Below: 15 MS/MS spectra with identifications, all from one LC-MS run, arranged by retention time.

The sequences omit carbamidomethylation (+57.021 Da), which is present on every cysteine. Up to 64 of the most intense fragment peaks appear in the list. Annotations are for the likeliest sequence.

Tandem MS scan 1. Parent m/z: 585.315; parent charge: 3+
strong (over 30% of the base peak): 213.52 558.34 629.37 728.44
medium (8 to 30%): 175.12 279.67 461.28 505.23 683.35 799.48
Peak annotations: 558.34 -> y5; 629.37 -> y6; 728.44 -> y7; 279.67 -> y5²⁺; 175.12 -> y1; 683.35 -> b6; 799.48 -> y8; 461.28 -> y4; 505.23 -> b10-NH3²⁺
Best match: KRPADDQGSAVAPSAKR, probability 90%
PTMs: none
Matched intensity: 87%
Bonds covered: 7 of 16

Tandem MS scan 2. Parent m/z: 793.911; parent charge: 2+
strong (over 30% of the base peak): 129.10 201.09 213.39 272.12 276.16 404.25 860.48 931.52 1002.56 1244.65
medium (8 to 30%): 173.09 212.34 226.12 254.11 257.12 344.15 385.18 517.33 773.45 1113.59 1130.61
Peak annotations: 404.25 -> y3; 931.52 -> y9; 1002.56 -> y10; 276.16 -> y2; 201.09 -> b2; 272.12 -> b3; 1244.65 -> y12; 860.48 -> y8; 254.11 -> b3-H2O; 1130.61 -> y11; 257.12 -> internal AAN; 1113.59 -> y11-NH3; 517.33 -> y4; 344.15 -> internal AASN; 773.45 -> y7; 385.18 -> internal AANQ; 173.09 -> a2
Best match: EAAANQAASNAAIKKE, probability 99%
PTMs: none
Matched intensity: 79%
Bonds covered: 11 of 15

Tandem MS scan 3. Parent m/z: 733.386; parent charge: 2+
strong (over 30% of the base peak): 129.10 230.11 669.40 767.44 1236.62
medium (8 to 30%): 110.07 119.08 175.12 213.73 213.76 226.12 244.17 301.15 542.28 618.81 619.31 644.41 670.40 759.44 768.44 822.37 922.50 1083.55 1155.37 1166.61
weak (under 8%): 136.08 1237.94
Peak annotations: 1236.62 -> y10; 175.12 -> y1; 644.41 -> y5; 822.37 -> b7; 922.50 -> y7; 759.44 -> y6; 618.81 -> y10²⁺; 136.08 -> immonium Y
Best match: TKGEQYDKIVER, probability 90%
PTMs: none
Matched intensity: 18%
Bonds covered: 5 of 11

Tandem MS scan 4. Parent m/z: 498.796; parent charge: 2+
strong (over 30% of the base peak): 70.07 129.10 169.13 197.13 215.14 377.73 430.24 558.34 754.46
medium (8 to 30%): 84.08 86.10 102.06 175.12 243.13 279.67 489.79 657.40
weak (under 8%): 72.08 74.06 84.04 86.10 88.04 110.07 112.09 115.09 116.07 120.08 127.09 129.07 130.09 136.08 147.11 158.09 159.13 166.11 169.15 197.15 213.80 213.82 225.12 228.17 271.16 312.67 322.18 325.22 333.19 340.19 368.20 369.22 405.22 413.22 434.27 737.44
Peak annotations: 377.73 -> y7²⁺; 430.24 -> y4; 215.14 -> a2; 754.46 -> y7; 558.34 -> y5; 169.13 -> internal PV-CO; 70.07 -> immonium P; 197.13 -> internal PV; 279.67 -> y5²⁺; 657.40 -> y6; 84.08 -> immonium K-NH3; 86.10 -> immonium L/I; 243.13 -> b2; 175.12 -> y1; 489.79 -> precursor-H2O²⁺; 102.06 -> a1; 434.27 -> y8²⁺; 325.22 -> internal PVK; 228.17 -> internal VK; 72.08 -> immonium V; 271.16 -> y5-NH3²⁺; 225.12 -> b2-H2O; 413.22 -> y4-NH3; 322.18 -> b3-H2O; 84.04 -> immonium E-H2O; 112.09 -> immonium R-NH3; 74.06 -> immonium T; 333.19 -> y3; 340.19 -> b3; 369.22 -> y7-NH3²⁺; 158.09 -> y1-NH3
Best match: ELPVKPTGR, probability 99%
PTMs: none
Matched intensity: 86%
Bonds covered: 7 of 8

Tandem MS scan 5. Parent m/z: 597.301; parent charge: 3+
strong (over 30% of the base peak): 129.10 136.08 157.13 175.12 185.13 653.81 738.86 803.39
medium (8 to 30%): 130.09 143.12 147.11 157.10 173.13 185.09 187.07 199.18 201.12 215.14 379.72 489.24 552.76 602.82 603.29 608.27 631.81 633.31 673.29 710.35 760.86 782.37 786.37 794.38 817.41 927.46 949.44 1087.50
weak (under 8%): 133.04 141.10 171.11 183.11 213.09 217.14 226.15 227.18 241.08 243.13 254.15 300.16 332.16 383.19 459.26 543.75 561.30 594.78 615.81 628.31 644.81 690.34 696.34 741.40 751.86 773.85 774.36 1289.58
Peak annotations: 157.13 -> a2; 738.86 -> y13²⁺; 653.81 -> y11²⁺; 803.39 -> y14²⁺; 175.12 -> y1; 185.13 -> b2; 794.38 -> y14-H2O²⁺; 603.29 -> y10²⁺; 552.76 -> y9²⁺; 710.35 -> y12²⁺; 379.72 -> y6²⁺; 927.46 -> y8-NH3; 489.24 -> y4; 1087.50 -> y9-NH3; 215.14 -> internal IT; 187.07 -> internal EG; 143.12 -> internal GI-CO; 243.13 -> internal LE; 133.04 -> immonium C(cam); 741.40 -> y6-NH3; 543.75 -> y9-H2O²⁺; 300.16 -> internal LEG; 628.31 -> y5-NH3; 644.81 -> y11-H2O²⁺; 171.11 -> internal GI; 1289.58 -> y11-NH3
Best match: ALEGITTCGEIRGQER, probability 99%
PTMs: only the fixed ones
Matched intensity: 59%
Bonds covered: 9 of 15

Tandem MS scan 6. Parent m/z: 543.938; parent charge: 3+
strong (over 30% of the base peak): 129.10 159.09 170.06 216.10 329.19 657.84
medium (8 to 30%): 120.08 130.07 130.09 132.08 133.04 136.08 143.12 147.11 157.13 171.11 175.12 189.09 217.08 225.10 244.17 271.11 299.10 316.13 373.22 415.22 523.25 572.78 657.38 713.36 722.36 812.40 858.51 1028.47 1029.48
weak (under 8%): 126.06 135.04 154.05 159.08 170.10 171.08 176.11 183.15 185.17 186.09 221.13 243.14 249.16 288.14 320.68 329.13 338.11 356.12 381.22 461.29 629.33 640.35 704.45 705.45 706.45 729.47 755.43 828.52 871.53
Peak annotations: 329.19 -> y5²⁺; 159.09 -> immonium W; 657.84 -> y12²⁺; 175.12 -> y1; 217.08 -> internal SE; 373.22 -> y3; 189.09 -> internal SE-CO; 523.25 -> y9²⁺; 722.36 -> y13²⁺; 812.40 -> y7-NH3; 415.22 -> y7²⁺; 572.78 -> y10²⁺; 1028.47 -> y9-NH3; 657.38 -> y5; 713.36 -> y13-H2O²⁺; 316.13 -> b2; 143.12 -> internal GL-CO; 171.11 -> internal GL; 629.33 -> y11²⁺; 288.14 -> a2; 640.35 -> y5-NH3; 320.68 -> y5-NH3²⁺
Best match: WEGLVSEGDQRPTR, probability 99%
PTMs: none
Matched intensity: 52%
Bonds covered: 9 of 13

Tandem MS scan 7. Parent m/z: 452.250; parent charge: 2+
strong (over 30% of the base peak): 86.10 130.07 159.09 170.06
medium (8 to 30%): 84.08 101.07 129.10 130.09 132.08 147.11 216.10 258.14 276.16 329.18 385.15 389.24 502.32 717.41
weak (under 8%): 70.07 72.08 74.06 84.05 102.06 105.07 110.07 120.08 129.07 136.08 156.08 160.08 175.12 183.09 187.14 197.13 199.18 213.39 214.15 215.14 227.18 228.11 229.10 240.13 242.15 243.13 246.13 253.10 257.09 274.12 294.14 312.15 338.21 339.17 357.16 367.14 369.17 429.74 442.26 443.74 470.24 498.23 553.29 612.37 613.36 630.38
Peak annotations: 159.09 -> immonium W; 86.10 -> immonium L/I; 147.11 -> y1; 129.10 -> y1-H2O; 329.18 -> internal SQL; 84.08 -> immonium K-NH3; 216.10 -> internal SQ; 130.09 -> y1-NH3; 258.14 -> y2-H2O; 717.41 -> y6; 389.24 -> y3; 276.16 -> y2; 385.15 -> b3-NH3; 502.32 -> y4; 101.07 -> immonium Q; 102.06 -> immonium E; 613.36 -> y5-NH3; 227.18 -> internal LL; 498.23 -> b4-NH3; 84.05 -> immonium E-H2O; 274.12 -> b2; 243.13 -> internal LE; 242.15 -> internal QL; 442.26 -> internal SQLL; 215.14 -> internal LE-CO; 199.18 -> internal LL-CO; 443.74 -> precursor-NH3²⁺; 612.37 -> y5-H2O; 630.38 -> y5; 246.13 -> a2; 214.15 -> internal QL-CO
Best match: WSQLLEK, probability 99%
PTMs: none
Matched intensity: 68%
Bonds covered: 6 of 6

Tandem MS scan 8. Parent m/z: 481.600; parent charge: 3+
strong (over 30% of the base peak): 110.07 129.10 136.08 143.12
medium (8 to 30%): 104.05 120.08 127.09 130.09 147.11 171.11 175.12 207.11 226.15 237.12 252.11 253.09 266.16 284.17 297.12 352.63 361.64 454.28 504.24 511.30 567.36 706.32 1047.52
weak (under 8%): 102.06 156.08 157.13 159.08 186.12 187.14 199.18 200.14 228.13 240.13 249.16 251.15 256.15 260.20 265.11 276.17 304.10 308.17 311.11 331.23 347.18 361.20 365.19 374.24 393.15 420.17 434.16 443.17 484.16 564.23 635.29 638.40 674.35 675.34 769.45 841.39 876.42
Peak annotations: 110.07 -> immonium H; 129.10 -> y1-H2O; 143.12 -> a2; 136.08 -> immonium Y; 147.11 -> y1; 130.09 -> y1-NH3; 454.28 -> y4; 284.17 -> y2; 104.05 -> immonium M; 567.36 -> y5; 226.15 -> internal PK; 1047.52 -> y9; 266.16 -> y2-H2O; 706.32 -> internal PKYDMA; 171.11 -> b2; 504.24 -> internal PKYD; 308.17 -> internal GLH; 638.40 -> y6; 251.15 -> internal LH; 674.35 -> b6; 635.29 -> internal PKYDM; 876.42 -> b8; 769.45 -> y7
Best match: GLPKYDMAIGLHK, probability 99%
PTMs: none
Matched intensity: 65%
Bonds covered: 8 of 12

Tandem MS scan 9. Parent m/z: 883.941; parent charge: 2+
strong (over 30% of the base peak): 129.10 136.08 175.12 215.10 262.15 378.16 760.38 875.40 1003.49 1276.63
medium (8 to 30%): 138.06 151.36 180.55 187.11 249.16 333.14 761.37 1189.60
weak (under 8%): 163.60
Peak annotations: 262.15 -> y2; 136.08 -> immonium Y; 760.38 -> y6; 1276.63 -> y11; 378.16 -> b3; 175.12 -> y1; 1003.49 -> y8; 215.10 -> b2; 875.40 -> y7; 187.11 -> a2; 1189.60 -> y10
Best match: DVYISSVKDHFVDSR, probability 99%
PTMs: none
Matched intensity: 84%
Bonds covered: 9 of 14

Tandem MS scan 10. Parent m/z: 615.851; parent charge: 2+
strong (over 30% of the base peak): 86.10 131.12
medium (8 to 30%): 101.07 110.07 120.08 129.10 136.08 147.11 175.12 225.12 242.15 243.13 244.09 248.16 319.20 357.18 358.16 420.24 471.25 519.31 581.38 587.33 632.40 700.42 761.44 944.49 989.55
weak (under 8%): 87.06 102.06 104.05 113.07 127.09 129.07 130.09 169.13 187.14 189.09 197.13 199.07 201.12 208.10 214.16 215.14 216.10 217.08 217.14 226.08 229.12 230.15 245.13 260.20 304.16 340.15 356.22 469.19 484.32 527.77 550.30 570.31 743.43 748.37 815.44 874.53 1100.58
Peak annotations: 86.10 -> immonium L/I; 129.10 -> y1-H2O; 420.24 -> y4; 989.55 -> y9; 101.07 -> immonium Q; 242.15 -> b2; 357.18 -> b3; 358.16 -> internal DLE; 225.12 -> b2-NH3; 632.40 -> y6; 761.44 -> y7; 147.11 -> y1; 244.09 -> internal QD; 519.31 -> y5; 243.13 -> internal LE; 471.25 -> internal DLEL; 248.16 -> y2; 319.20 -> y3; 874.53 -> y8; 201.12 -> internal VT; 229.12 -> internal DL; 340.15 -> b3-NH3; 130.09 -> y1-NH3; 102.06 -> immonium E; 1100.58 -> y10-NH3; 550.30 -> y10-H2O²⁺; 216.10 -> internal QD-CO; 215.14 -> internal LE-CO; 356.22 -> internal LEL; 743.43 -> y7-H2O; 230.15 -> y2-H2O; 214.16 -> a2
Best match: LQDLELVTATK, probability 99%
PTMs: none
Matched intensity: 62%
Bonds covered: 9 of 10

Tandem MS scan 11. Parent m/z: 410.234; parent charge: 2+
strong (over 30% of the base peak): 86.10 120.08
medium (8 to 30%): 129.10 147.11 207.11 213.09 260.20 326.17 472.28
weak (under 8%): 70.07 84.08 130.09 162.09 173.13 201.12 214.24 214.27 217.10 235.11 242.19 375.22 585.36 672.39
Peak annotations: 120.08 -> immonium F; 86.10 -> immonium L/I; 472.28 -> y4; 260.20 -> y2; 213.09 -> internal PD; 207.11 -> a2; 326.17 -> internal LPD; 129.10 -> y1-H2O; 147.11 -> y1; 70.07 -> immonium P; 235.11 -> b2; 672.39 -> y6; 217.10 -> b2-H2O; 585.36 -> y5; 130.09 -> y1-NH3; 84.08 -> immonium K-NH3; 375.22 -> y3; 242.19 -> y2-H2O; 201.12 -> internal SL; 173.13 -> internal SL-CO
Best match: FSLPDLK, probability 99%
PTMs: none
Matched intensity: 96%
Bonds covered: 6 of 6

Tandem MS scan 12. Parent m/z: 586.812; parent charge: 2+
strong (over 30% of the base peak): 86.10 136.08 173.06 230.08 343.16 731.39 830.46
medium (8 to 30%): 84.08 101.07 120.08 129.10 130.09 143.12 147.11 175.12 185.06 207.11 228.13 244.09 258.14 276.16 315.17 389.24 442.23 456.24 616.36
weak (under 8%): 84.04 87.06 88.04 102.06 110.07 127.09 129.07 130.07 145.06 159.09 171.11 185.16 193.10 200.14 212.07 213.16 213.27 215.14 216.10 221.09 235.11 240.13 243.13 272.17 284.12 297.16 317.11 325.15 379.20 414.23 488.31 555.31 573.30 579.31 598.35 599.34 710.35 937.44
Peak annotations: 86.10 -> immonium L/I; 230.08 -> b3; 343.16 -> b4; 830.46 -> y7; 731.39 -> y6; 173.06 -> b2; 129.10 -> y1-H2O; 315.17 -> a4; 147.11 -> y1; 389.24 -> y3; 244.09 -> internal DQ; 84.08 -> immonium K-NH3; 143.12 -> internal GL-CO; 258.14 -> y2-H2O; 276.16 -> y2; 130.09 -> y1-NH3; 442.23 -> b5; 616.36 -> y5; 228.13 -> internal QV; 456.24 -> internal LVDQ; 101.07 -> immonium Q; 215.14 -> internal LE-CO; 488.31 -> y4; 84.04 -> immonium E-H2O; 145.06 -> a2; 185.16 -> internal LV-CO; 88.04 -> a1; 171.11 -> internal GL; 243.13 -> internal LE; 213.16 -> internal LV; 325.15 -> b4-H2O; 102.06 -> immonium E; 599.34 -> y5-NH3; 414.23 -> a5; 212.07 -> b3-H2O; 598.35 -> y5-H2O; 216.10 -> internal DQ-CO; 200.14 -> internal QV-CO
Best match: DGGLVDQVLEK, probability 99%
PTMs: none
Matched intensity: 79%
Bonds covered: 9 of 10

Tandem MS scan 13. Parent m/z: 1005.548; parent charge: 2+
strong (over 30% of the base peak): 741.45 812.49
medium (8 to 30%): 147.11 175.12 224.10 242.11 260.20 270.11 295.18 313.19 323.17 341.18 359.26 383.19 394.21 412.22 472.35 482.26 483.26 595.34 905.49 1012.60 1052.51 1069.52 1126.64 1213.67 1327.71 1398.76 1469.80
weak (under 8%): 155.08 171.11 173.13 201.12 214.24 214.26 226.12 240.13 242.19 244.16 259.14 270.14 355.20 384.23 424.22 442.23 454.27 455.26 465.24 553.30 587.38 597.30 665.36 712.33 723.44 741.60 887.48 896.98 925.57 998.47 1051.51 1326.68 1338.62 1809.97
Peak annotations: 741.45 -> y7; 812.49 -> y8; 1469.80 -> y15; 1327.71 -> y13; 1398.76 -> y14; 905.49 -> y19²⁺; 270.11 -> internal PGD; 242.11 -> internal PGS; 1213.67 -> y12; 260.20 -> y2; 224.10 -> internal PGS-H2O; 383.19 -> internal PGDL; 341.18 -> internal PGSV; 482.26 -> internal PGDLV; 412.22 -> internal PGSVA; 483.26 -> internal PGSVAA; 472.35 -> y4; 1126.64 -> y11; 147.11 -> y1; 1012.60 -> y10; 359.26 -> y3; 595.34 -> internal PGDLVL; 896.98 -> y19-NH3²⁺; 173.13 -> a2; 1809.97 -> y19; 925.57 -> y9; 155.08 -> internal PG; 355.20 -> b4; 201.12 -> b2; 424.22 -> b5-H2O; 171.11 -> internal VA; 587.38 -> y5; 665.36 -> b8-H2O; 442.23 -> b5; 723.44 -> y7-H2O; 226.12 -> internal APG
Best match: VTPGSVAANSNSLAPGDLVLK, probability 99%
PTMs: none
Matched intensity: 77%
Bonds covered: 17 of 20

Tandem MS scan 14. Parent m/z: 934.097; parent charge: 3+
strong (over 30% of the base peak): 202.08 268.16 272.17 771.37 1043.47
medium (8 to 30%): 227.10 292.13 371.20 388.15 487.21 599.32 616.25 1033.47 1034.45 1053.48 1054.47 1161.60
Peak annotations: 1043.47 -> y19²⁺; 771.37 -> y7; 202.08 -> b2; 388.15 -> b4; 487.21 -> b5; 1033.47 -> y9; 371.20 -> y3; 599.32 -> y5; 616.25 -> b6
Best match: SNADVEVPPSSSSFTYVFDGDVEHSK, probability 90%
PTMs: none
Matched intensity: 54%
Bonds covered: 9 of 25

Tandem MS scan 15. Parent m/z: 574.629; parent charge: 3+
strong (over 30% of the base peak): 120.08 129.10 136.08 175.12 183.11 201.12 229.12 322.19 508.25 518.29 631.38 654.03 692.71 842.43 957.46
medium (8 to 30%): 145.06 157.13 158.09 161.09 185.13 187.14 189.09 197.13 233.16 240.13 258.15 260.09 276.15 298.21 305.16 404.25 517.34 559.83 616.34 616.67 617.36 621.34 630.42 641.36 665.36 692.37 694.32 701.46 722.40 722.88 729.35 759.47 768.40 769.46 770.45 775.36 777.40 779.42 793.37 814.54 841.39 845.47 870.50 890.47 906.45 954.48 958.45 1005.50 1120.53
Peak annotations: 175.12 -> y1; 120.08 -> immonium F; 322.19 -> y2; 136.08 -> immonium Y; 508.25 -> y4; 768.40 -> y6; 621.34 -> y5; 777.40 -> b7-CH4SO; 841.39 -> b7; 158.09 -> y1-NH3; 890.47 -> b8-CH4SO; 954.48 -> b8; 694.32 -> b6; 305.16 -> y2-NH3
Best match: KPM(ox)TGYFLFLADFR, probability 99%
PTMs: oxidation on M3
Matched intensity: 31%
Bonds covered: 7 of 13

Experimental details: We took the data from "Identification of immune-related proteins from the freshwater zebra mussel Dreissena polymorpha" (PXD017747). Material from Dreissena polymorpha was analysed. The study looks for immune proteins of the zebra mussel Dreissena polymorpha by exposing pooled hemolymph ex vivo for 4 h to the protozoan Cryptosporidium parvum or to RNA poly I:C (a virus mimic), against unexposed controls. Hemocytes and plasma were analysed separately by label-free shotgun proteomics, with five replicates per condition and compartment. The digestion used trypsin. Spectra from Q Exactive HF.